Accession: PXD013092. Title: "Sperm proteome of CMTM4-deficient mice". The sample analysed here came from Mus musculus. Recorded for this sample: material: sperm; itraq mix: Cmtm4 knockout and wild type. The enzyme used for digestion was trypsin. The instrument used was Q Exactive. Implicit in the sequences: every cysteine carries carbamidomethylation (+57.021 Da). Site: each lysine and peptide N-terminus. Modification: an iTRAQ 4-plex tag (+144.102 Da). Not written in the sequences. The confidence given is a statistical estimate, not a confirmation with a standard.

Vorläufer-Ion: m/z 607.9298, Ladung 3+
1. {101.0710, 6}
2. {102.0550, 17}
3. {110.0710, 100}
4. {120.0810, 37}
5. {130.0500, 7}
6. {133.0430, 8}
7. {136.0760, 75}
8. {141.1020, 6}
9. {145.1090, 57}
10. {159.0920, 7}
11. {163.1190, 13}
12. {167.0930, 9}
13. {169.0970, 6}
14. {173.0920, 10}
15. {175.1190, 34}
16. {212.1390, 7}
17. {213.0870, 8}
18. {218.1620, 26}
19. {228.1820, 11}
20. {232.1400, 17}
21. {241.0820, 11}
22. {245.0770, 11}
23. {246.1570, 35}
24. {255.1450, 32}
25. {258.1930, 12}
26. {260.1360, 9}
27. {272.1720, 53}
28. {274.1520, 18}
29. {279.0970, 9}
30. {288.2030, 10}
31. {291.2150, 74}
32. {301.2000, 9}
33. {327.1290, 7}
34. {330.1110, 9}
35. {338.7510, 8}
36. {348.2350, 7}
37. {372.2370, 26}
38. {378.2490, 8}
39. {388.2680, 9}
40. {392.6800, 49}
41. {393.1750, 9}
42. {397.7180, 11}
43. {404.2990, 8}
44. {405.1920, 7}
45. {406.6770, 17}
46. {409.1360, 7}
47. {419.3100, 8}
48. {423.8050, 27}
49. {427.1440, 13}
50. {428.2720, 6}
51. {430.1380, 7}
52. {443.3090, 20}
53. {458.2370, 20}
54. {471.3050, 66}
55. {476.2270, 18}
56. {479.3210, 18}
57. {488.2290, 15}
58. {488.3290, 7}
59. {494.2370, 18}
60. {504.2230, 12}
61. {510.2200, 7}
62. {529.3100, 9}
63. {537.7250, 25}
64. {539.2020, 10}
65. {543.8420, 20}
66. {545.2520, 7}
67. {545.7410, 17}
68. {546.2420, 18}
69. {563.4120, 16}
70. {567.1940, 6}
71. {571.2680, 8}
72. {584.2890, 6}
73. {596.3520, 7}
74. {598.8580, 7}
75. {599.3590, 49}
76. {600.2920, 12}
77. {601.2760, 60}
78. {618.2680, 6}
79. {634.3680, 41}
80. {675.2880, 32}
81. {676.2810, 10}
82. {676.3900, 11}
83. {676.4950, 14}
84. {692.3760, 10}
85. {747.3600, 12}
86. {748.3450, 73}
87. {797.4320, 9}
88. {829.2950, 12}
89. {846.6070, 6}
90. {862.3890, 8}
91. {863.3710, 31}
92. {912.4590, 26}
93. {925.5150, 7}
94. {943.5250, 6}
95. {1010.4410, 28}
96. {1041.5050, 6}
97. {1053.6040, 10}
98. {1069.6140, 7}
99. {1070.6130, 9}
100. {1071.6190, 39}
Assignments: no assignments
ID: unknown